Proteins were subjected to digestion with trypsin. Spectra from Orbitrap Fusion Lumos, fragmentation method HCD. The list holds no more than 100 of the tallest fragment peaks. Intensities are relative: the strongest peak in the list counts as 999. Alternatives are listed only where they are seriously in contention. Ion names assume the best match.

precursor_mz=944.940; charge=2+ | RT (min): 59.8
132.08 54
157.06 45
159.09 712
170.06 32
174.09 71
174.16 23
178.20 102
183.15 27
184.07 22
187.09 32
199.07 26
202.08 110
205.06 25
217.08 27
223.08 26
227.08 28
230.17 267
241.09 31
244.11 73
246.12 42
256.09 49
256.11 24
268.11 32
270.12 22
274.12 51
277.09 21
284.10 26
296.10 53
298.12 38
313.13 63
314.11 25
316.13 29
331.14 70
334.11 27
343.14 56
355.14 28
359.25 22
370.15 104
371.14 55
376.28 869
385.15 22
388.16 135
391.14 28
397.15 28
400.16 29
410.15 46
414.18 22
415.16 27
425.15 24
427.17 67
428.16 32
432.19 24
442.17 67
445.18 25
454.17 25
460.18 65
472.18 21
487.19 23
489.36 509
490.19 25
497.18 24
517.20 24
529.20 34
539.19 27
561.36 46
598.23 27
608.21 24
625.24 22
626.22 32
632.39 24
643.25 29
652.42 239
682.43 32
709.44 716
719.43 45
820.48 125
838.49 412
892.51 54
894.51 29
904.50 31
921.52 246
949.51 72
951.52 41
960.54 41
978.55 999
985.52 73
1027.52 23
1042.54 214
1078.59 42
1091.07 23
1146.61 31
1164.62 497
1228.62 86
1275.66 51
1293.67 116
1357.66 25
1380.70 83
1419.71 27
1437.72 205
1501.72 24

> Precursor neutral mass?
Mass (neutral) 1887.865 Da, computed as (m/z − 1.00728) × 2.

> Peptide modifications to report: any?
Yes, namely oxidation on M9 and a TMT 6/10/11-plex tag on K14.

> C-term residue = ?
Lysine, K.

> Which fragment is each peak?
978.55 y7-CH4SO | 376.28 y1 | 709.44 y4 | 159.09 Imm-W | 489.36 y2 | 1164.62 y8-CH4SO | 838.49 y5 | 230.17 tag ion | 921.52 y6-CH4SO | 652.42 y3 | 1042.54 y7 | 1437.72 y11-CH4SO | 388.16 b3 | 820.48 y5-H2O | 1293.67 y9-CH4SO | 202.08 b2 | 370.15 b3-H2O | 1228.62 y8 | 1380.70 y10-CH4SO | 244.11 internal WG | 985.52 y6 | 174.09 a2 | 331.14 internal SWG | 427.17 b4-H2O | 460.18 internal WGSE | 313.13 internal SWG-H2O | 371.14 b3-NH3 | 274.12 internal SW | 246.12 internal SW-CO | 298.12 internal EW-H2O | 428.16 b4-NH3 | 643.25 b6-H2O | 316.13 internal EW | 391.14 internal WGM[Oxidation] | 334.11 internal GM[Oxidation]E | 217.08 internal SE | 199.07 internal SE-H2O | 445.18 b4 | 1357.66 y9 | 205.06 internal GM[Oxidation] | 256.11 internal SW-H2O | 1501.72 y11 | 184.07 b2-H2O | 359.25 y1-NH3 | 277.09 internal M[Oxidation]E

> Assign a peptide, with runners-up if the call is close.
{"NSWGSEWGM[Oxidation]EGYIK[TMT6plex]": "almost certain, 99%"}

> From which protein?
Procathepsin L (Ctsl, P06797), residues 300 to 313.

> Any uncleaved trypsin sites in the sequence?
None present.